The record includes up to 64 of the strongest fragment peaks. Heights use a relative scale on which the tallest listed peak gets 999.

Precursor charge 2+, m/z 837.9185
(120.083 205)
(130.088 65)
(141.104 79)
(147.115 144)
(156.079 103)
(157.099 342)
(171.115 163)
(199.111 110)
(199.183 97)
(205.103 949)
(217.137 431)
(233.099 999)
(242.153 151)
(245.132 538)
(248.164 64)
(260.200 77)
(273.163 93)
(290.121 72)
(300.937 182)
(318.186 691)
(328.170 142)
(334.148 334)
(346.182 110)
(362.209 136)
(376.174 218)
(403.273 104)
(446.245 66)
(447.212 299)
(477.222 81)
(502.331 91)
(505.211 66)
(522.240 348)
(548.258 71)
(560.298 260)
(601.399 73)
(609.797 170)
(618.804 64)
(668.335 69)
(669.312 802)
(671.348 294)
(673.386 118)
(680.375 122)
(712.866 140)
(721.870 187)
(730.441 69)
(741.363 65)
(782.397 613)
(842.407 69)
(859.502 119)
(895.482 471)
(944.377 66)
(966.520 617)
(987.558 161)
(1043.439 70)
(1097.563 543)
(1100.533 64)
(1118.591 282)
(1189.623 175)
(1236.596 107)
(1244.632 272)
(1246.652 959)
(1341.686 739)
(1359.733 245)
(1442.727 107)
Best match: TMTPFMALIFC[+57.0215]NTK
Confidence in the match: very strong
PTMs: carbamidomethylation on C11 | Calculated monoisotopic mass: 1673.7979 Da | Bonds covered: 12 of 13 | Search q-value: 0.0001 | Taxon: Brochothrix thermosphacta
Ion assignments:
147.115	y1
248.164	y2
362.209	y3
522.240	y4
669.312	y5
782.397	y6
895.482	y7
966.520	y8
1097.563	y9
1244.632	y10
1341.686	y11
671.348	y11^2
1442.727	y12
721.870	y12^2
233.099	b2
334.148	b3
130.088	y1-17
505.211	y4-17
712.866	y12-18^2
205.103	a2
171.115	internal-TP-28
199.111	internal-TP
217.137	internal-PF-28
245.132	internal-PF
328.170	internal-TPF-18
346.182	internal-TPF
376.174	internal-PFM
447.212	internal-PFMA
477.222	internal-MTPF
560.298	internal-PFMAL
673.386	internal-PFMALI
120.083	F immonium

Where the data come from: Experimental condition: material: bacterial cells; medium: meat simulation medium; time: exponential growth phase. Digestion was done with trypsin. Spectra were recorded on Q Exactive HF-X using HCD fragmentation.